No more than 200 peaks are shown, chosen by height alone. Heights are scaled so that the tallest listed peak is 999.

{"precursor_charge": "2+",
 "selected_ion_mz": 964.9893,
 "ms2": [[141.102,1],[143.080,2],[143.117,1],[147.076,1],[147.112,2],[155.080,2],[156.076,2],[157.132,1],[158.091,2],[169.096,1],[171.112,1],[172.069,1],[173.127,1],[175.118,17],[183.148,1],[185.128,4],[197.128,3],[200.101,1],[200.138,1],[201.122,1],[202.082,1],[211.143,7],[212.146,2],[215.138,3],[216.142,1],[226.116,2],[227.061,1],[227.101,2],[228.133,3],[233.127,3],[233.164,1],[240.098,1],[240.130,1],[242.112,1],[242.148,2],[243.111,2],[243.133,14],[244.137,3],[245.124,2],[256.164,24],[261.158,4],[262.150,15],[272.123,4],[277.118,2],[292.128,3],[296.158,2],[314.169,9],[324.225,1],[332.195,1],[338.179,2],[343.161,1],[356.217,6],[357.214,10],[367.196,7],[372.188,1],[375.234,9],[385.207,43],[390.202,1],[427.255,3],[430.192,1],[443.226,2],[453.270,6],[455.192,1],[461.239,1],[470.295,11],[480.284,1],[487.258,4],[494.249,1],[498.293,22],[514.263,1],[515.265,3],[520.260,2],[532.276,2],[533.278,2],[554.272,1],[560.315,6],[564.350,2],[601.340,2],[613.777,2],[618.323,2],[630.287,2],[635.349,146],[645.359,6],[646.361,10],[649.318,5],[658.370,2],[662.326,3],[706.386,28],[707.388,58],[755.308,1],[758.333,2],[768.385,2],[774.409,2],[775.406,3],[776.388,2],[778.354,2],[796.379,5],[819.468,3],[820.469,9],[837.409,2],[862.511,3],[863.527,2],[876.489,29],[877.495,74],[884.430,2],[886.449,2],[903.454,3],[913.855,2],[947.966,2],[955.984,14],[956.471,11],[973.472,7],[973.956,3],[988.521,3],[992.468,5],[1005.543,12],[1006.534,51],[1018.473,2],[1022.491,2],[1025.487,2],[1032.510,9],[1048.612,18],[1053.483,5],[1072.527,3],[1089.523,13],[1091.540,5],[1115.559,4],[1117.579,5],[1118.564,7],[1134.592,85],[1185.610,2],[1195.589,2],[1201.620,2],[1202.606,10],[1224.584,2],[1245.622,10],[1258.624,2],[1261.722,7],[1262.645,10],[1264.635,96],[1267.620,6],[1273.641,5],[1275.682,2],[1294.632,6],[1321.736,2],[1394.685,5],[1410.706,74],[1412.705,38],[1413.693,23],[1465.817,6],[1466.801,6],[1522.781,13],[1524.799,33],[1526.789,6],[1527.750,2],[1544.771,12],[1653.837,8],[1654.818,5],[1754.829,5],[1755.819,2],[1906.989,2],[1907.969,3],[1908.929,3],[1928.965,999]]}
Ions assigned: b2 143.080, y1-NH3 158.091, y1 175.118, y2-NH3 245.124, b3 256.164, y2 262.150, a4 357.214, b4-H2O 367.196, y3 375.234, b4 385.207, a5 470.295, b5-H2O 480.284, b5 498.293, y5-NH3 618.323, y5 635.349, b6 645.359, y6 706.386, a7 768.385, b7 796.379, y7 819.468, y14++ 837.409, y8 876.489, p-H2O++ 955.984, p-NH3++ 956.471, a9 1025.487, b9 1053.483, b12 1294.632, y13-NH3 1527.750, y13 1544.771, p 1928.965
Matches:
#1 AALELFEQEGLAPYLSR, carrying a sodium ion in place of a proton (+21.982 Da) at an undetermined site, probability 0.90
Species: Escherichia coli

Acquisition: Sample organism: Homo sapiens. The study develops a BioID proximity-labelling design for endogenous p53 in which a T2A-BirA* module is knocked into the TP53 locus and a base editor converts T2A cleavage into a p53-BirA* fusion, giving isogenic control and bait populations. Endogenous-design samples are compared with forced overexpression of p53-BirA* and parental controls by label-free quantification after doxorubicin treatment, in biological triplicate. Experimental condition: strain: HCT116; material: cells; treatment: doxorubicin and biotin; dose: doxorubicin 1 µM; biotin 50 µM; time: 24 h; medium: McCoy's 5A with dialyzed FBS; extract: streptavidin enrichment of biotinylated proteins. Digestion of the proteins employed trypsin. The instrument in this experiment was Q Exactive. Multiply charged fragments may be listed at their singly charged m/z, since the data were charge-deconvoluted.